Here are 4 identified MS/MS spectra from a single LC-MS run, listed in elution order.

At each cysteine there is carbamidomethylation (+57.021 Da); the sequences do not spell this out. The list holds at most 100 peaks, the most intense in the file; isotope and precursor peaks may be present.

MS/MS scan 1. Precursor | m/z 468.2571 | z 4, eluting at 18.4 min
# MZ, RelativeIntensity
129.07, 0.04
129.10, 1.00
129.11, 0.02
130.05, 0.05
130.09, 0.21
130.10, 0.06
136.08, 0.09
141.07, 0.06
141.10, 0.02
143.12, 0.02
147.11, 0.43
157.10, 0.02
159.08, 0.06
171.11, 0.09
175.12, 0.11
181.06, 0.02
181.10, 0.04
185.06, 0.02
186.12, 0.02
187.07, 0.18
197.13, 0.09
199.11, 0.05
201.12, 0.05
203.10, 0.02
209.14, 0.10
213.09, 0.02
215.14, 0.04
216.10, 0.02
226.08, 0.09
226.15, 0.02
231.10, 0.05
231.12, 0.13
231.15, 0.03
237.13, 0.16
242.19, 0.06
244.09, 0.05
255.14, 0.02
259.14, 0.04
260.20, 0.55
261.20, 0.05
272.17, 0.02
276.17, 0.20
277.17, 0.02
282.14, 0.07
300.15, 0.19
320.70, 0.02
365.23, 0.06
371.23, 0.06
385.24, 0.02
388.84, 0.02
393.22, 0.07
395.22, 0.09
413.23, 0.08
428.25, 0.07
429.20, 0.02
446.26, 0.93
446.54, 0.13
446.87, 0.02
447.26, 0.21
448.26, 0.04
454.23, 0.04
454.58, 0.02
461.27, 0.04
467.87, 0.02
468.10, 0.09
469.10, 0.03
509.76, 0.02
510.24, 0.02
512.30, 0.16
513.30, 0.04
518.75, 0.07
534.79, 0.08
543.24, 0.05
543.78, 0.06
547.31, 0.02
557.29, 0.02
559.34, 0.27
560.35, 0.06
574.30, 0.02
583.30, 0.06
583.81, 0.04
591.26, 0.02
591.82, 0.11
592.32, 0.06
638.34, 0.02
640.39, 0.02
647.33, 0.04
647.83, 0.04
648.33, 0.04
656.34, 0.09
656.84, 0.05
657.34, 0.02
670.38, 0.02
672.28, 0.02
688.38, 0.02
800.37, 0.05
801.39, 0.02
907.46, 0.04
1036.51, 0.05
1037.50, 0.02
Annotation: 147.11 = y1 | 260.20 = y2 | 446.26 = y4 | 559.34 = y5 | 688.38 = y6 | 276.17 = b2 | 413.23 = b3 | 512.30 = b4 | 640.39 = b5 | 320.70 = b5^2+ | 534.79 = b9^2+ | 591.82 = b10^2+ | 656.34 = b11^2+ | 129.10 = y1-18 | 130.09 = y1-17 | 242.19 = y2-18 | 371.23 = y3-18 | 428.25 = y4-18 | 670.38 = y6-18 | 259.14 = b2-17 | 395.22 = b3-18 | 461.27 = b8-18^2+ | 583.30 = b10-17^2+ | 647.33 = b11-18^2+ | 143.12 = int IG-28 | 159.08 = int GE-28 | 171.11 = int IG | 181.10 = int PT-18 | 187.07 = int GE | 199.11 = int PT | 203.10 = int TT | 209.14 = int HV-28 | 213.09 = int TE-18 | 216.10 = int EN-28 | 226.08 = int EN-18 | 226.15 = int KP | 231.10 = int TE | 237.13 = int HV | 244.09 = int EN | 282.14 = int PTT-18 | 300.15 = int PTT | 365.23 = int KHV | 429.20 = int PTTE | 543.24 = int PTTEN | 672.28 = int PTTENE | 261.20 = y2 isotope | 277.17 = b2 isotope | 447.26 = y4 isotope | 448.26 = y4 2nd isotope | 513.30 = b4 isotope | 560.35 = y5 isotope | 583.81 = b10-17^2+ isotope | 592.32 = b10^2+ isotope | 647.83 = b11-18^2+ isotope | 648.33 = b11-18^2+ 2nd isotope | 656.84 = b11^2+ isotope | 657.34 = b11^2+ 2nd isotope
Ranking:
- FKHVKPTTENEIGEIK, very high
Modifications: none
Calculated monoisotopic mass: 1868.9996 Da
Stretches of unproven order: F1-K2, P6-E9, G13-E14

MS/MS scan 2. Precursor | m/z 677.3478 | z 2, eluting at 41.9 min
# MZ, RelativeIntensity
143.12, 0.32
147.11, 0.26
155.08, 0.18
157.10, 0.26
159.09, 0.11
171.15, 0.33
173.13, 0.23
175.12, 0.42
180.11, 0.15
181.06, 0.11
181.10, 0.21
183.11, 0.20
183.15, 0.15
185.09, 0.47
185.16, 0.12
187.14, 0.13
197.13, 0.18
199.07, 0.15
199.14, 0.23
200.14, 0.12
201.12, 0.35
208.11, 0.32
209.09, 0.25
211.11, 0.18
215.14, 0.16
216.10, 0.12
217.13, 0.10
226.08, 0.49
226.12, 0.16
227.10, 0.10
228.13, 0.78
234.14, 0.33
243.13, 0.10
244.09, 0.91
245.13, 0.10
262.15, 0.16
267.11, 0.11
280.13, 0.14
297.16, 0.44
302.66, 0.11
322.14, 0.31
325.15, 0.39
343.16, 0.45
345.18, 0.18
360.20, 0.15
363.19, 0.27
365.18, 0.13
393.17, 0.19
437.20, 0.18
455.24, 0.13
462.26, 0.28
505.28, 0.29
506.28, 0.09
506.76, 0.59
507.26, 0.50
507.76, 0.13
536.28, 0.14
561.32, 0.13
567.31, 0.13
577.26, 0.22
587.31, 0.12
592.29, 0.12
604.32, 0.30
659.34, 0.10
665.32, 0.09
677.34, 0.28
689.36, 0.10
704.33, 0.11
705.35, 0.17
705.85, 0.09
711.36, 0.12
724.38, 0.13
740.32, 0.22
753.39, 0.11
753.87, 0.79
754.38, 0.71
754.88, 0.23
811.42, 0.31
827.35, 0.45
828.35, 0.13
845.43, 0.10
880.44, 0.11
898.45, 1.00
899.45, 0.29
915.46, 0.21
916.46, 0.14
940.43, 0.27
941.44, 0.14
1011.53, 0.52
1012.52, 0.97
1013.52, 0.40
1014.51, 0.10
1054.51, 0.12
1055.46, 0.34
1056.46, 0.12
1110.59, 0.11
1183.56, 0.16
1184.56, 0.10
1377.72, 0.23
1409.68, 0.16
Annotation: 147.11 = y1 | 234.14 = y2 | 363.19 = y3 | 462.26 = y4 | 561.32 = y5 | 724.38 = y6 | 811.42 = y7 | 898.45 = y8 | 1011.53 = y9 | 1110.59 = y10 | 244.09 = b2 | 343.16 = b3 | 345.18 = y3-18 | 880.44 = y8-18 | 604.32 = y11-17^2+ | 226.08 = b2-18 | 325.15 = b3-18 | 216.10 = a2 | 677.34 = parent^2+ | 437.20 = int SSYV | 899.45 = y8 isotope
Ranking:
- ENVISSYVVESK, very high
Modifications: none
Calculated monoisotopic mass: 1352.6824 Da
Stretches of unproven order: E1-N2

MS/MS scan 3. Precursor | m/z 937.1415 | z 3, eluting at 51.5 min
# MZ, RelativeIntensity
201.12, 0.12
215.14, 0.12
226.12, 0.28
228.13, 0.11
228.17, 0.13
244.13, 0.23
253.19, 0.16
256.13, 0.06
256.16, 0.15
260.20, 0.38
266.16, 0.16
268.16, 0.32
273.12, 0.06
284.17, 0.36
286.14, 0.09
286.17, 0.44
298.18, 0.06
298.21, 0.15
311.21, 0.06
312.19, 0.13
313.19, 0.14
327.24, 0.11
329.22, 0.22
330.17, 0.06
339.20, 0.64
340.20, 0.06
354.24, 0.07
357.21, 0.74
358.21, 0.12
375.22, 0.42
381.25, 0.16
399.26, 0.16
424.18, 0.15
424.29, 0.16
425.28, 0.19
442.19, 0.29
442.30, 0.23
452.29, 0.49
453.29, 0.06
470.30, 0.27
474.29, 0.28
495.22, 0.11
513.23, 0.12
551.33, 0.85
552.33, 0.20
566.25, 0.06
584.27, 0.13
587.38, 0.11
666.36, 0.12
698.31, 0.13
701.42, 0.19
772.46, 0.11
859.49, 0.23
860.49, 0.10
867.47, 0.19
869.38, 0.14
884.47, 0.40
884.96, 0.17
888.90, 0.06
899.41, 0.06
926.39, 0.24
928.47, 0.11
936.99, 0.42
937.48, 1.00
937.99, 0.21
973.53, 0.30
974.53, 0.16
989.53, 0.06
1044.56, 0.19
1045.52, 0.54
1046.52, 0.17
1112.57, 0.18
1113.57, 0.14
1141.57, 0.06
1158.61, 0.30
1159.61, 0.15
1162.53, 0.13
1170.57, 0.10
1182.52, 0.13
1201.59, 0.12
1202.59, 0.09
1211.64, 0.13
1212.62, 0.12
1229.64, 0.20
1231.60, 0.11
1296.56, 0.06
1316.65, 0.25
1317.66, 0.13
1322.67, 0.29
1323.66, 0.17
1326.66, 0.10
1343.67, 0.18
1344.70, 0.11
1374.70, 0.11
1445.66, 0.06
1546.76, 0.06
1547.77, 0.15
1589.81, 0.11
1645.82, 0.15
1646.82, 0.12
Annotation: 260.20 = y2 | 375.22 = y3 | 474.29 = y4 | 587.38 = y5 | 701.42 = y6 | 772.46 = y7 | 859.49 = y8 | 973.53 = y9 | 1044.56 = y10 | 1158.61 = y11 | 1229.64 = y12 | 1343.67 = y13 | 1170.57 = y25^2+ | 286.17 = b3 | 357.21 = b4 | 470.30 = b5 | 1141.57 = y11-17 | 1211.64 = y12-18 | 1212.62 = y12-17 | 1326.66 = y13-17 | 268.16 = b3-18 | 339.20 = b4-18 | 452.29 = b5-18 | 329.22 = a4 | 442.30 = a5 | 226.12 = int ATA-18 | 244.13 = int ATA | 256.13 = int PGT | 273.12 = int ANS | 442.19 = int PGTAD | 513.23 = int PGTADA | 340.20 = b4-18 isotope | 358.21 = b4 isotope | 453.29 = b5-18 isotope | 860.49 = y8 isotope | 974.53 = y9 isotope | 1159.61 = y11 isotope
Ranking:
- LATALPGTADAANGNGANANANSANLVDIK, very high
Modifications: none
Calculated monoisotopic mass: 2808.4002 Da
Stretches of unproven order: L1-T3, P6-A17, I29-K30

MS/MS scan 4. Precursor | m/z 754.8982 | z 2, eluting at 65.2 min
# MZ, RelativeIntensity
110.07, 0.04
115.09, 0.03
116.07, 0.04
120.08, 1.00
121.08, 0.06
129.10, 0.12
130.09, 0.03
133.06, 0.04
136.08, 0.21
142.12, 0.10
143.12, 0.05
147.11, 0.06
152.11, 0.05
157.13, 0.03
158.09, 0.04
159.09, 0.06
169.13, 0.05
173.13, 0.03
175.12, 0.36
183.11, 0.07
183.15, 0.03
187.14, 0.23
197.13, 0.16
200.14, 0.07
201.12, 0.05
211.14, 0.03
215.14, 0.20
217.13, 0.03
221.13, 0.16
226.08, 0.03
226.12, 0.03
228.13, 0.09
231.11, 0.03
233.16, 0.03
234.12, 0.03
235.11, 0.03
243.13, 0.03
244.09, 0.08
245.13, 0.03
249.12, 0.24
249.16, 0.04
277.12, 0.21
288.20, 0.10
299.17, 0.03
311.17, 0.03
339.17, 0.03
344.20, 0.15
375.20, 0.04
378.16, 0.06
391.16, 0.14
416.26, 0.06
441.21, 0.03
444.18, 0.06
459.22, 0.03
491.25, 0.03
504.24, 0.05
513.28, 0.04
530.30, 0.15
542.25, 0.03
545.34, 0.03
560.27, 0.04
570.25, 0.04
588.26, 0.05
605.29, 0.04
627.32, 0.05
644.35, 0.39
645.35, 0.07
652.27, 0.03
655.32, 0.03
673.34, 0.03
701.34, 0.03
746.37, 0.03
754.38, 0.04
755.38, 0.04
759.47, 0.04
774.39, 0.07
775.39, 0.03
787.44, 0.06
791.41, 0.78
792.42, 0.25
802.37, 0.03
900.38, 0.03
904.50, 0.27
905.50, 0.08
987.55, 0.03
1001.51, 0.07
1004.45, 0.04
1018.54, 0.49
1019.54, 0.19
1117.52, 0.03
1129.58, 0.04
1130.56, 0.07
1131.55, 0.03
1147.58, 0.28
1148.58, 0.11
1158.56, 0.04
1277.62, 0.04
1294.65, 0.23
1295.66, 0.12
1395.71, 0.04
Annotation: 175.12 = y1 | 288.20 = y2 | 416.26 = y3 | 530.30 = y4 | 644.35 = y5 | 791.41 = y6 | 904.50 = y7 | 1018.54 = y8 | 1147.58 = y9 | 1294.65 = y10 | 215.14 = b2 | 491.25 = b4 | 605.29 = b5 | 158.09 = y1-17 | 513.28 = y4-17 | 627.32 = y5-17 | 774.39 = y6-17 | 1001.51 = y8-17 | 1129.58 = y9-18 | 1130.56 = y9-17 | 1277.62 = y10-17 | 197.13 = b2-18 | 344.20 = b3-18 | 588.26 = b5-17 | 701.34 = b6-17 | 187.14 = a2 | 200.14 = int NL-28 | 221.13 = int TF-28 | 226.08 = int EN-18 | 228.13 = int NL | 244.09 = int EN | 249.12 = int TF | 277.12 = int FE | 375.20 = int NLF | 378.16 = int TFE | 391.16 = int FEN | 120.08 = F immonium | 121.08 = F immonium isotope | 645.35 = y5 isotope | 775.39 = y6-17 isotope | 792.42 = y6 isotope | 905.50 = y7 isotope | 1019.54 = y8 isotope | 1131.55 = y9-17 isotope | 1148.58 = y9 isotope | 1295.66 = y10 isotope
Ranking:
- LTFENLFNNQIR, very high
Modifications: none
Calculated monoisotopic mass: 1507.7783 Da
Stretches of unproven order: L1-T2

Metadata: Species sampled: Phaeodactylum tricornutum. Sample details: material: cells. Protease for the digest: trypsin. What were the spectra measured on? Q Exactive Plus.